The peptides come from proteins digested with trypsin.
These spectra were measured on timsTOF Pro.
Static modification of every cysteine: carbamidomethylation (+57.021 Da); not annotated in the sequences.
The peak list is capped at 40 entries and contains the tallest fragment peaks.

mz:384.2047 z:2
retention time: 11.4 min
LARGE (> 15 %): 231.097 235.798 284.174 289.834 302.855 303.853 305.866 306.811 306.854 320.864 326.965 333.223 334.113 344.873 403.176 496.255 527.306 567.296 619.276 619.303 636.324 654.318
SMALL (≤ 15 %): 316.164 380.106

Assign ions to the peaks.
y4 496.255
y5 567.296
y6 654.318
y3-NH3 316.164

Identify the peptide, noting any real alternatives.
ISAYGTR
Match confidence: 95%